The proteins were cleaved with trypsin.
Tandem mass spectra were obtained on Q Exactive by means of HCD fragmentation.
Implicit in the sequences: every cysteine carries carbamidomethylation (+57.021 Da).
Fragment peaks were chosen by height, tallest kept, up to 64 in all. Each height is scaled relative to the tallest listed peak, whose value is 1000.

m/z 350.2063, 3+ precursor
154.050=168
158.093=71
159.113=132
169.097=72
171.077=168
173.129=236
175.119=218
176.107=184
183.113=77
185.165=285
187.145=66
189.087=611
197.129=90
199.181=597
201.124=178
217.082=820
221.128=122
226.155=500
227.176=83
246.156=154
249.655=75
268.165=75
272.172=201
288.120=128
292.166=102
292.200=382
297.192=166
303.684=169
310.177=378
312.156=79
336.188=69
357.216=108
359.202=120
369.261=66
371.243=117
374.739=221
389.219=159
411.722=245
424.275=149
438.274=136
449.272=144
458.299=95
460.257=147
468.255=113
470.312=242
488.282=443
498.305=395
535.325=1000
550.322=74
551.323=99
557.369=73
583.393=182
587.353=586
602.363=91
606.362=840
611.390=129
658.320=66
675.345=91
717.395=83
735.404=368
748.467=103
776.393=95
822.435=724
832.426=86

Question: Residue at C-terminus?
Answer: K, that is, lysine.

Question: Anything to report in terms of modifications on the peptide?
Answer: No reportable modification.

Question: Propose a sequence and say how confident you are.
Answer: LLSEAPKYK, probability 99%

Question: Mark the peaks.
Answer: y2 310.18, y3 438.27, y4 535.33, y4++ 268.17, y5 606.36, y5++ 303.68, y6 735.40, y7 822.44, y7++ 411.72, b2 227.18, y2-H2O 292.17, y6-H2O 717.40, y6-H2O++ 359.20, a2 199.18, int SEA 288.12, int APK 297.19, int PKY 389.22, int APKY 460.26